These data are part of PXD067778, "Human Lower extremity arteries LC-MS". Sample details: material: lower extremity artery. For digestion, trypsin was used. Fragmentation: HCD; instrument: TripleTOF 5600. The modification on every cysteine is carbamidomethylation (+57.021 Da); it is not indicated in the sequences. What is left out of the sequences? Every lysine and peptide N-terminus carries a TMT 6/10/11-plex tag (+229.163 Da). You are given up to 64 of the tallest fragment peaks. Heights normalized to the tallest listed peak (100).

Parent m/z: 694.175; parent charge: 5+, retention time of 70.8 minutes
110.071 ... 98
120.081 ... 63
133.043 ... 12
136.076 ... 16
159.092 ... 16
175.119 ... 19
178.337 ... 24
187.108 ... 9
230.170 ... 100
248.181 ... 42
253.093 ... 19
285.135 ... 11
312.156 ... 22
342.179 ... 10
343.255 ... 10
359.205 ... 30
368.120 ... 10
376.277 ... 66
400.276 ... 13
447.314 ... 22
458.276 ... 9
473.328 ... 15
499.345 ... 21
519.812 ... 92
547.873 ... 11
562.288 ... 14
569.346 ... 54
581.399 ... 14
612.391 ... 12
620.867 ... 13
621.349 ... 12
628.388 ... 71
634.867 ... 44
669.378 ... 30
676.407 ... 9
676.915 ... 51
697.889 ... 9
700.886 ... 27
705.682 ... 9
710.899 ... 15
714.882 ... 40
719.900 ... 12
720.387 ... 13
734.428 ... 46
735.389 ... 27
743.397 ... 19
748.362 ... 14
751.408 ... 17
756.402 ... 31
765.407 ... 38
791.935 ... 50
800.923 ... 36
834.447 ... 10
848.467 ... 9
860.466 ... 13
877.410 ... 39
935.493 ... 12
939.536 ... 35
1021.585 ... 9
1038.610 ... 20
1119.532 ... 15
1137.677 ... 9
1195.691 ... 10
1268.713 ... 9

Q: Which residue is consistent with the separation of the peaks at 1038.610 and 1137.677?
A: The gap equals 99.067 and corresponds to valine (V), which has a residue mass of 99.068.

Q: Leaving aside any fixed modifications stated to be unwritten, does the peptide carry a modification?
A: Yes - deamidation on N16.

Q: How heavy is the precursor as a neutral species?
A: Neutral mass = 5 × (m/z − 1.00728) = 3465.839 Da.

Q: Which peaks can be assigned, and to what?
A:
376.277: y(1)
547.873: y(5)++
612.391: y(6)++
676.915: y(7)++
734.428: y(8)++
791.935: y(9)++
860.466: y(10)++
343.255: b(1)
1038.610: b(7)
519.812: b(7)++
1137.677: b(8)
569.346: b(8)++
1268.713: b(9)
634.867: b(9)++
714.882: b(10)++
765.407: b(11)++
800.923: b(12)++
705.682: b(16)+++
581.399: b(3)-NH3
1021.585: b(7)-NH3
756.402: b(11)-H2O++
253.093: internal-HD
285.135: internal-FH
368.120: internal-HDN[+0.9840]
110.071: immonium H
120.081: immonium F
133.043: immonium C(cam)
230.170: tag ion

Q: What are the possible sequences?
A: LVRPEVDVMCTAFHDN[+0.9840]EETFLKK
ID confidence: 90%
Close rivals: nothing close

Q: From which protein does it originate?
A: Albumin (ALB, P02768), residues 139 to 161.

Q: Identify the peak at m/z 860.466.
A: m/z 860.466 is due to y(10)++, that is, the last 10 residues (HDNEETFLKK), charge 2+.

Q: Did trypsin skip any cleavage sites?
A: 1, after K22.